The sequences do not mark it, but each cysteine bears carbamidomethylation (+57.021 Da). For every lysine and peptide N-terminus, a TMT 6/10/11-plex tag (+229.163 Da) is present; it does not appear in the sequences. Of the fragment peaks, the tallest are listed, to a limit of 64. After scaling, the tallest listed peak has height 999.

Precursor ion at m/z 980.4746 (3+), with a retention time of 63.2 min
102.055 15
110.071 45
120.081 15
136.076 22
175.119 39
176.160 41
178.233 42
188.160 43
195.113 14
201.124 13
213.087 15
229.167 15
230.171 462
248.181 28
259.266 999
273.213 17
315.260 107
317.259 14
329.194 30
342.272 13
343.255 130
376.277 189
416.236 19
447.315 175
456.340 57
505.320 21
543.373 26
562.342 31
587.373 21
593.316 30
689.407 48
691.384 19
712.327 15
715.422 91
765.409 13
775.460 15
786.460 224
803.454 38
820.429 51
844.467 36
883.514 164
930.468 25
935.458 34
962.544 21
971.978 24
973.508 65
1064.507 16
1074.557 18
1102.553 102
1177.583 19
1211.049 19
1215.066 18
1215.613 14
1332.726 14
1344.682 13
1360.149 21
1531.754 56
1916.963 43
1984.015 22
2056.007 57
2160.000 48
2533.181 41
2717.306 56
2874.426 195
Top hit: ILSGDEEEIEM(+15.99)RDLEDEEDAK
Reliability: confident
Close rivals: none in contention
Formula: C116[13C]8H201N27[15N]2O50S
Calculated mass: 2938.4007 Da
Explained intensity: 42%
Backbone bonds with an ion: 16 of 20
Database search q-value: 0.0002
Protein's organism: Bacillus subtilis
Neutral mass: 2938.402 Da
Order not shown by the fragments: G4-D5, I9-E10, M11-D13
Interpreted peaks: imm(E) (102.055), cleaved tag (230.171), a1 (315.260), b1 (343.255), y1 (376.277), y2 (447.315), b2 (456.340), b3 (543.373), y3 (562.342), y4 (691.384), b5 (715.422), y5 (820.429), b6 (844.467), y6 (935.458), b7 (973.508), y7 (1064.507), a8 (1074.557), b8 (1102.553), y8 (1177.583), b10 (1344.682), y11-64 (1531.754), b16-64 (2056.007), y20-64 (2533.181)

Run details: Taxonomy: Bacillus subtilis PY79. Recorded for this sample: strain: PY79; material: mature spores; extract: high pH reversed-phase peptide fraction; fraction: 1. The digest was prepared with trypsin. Instrument = Orbitrap Fusion.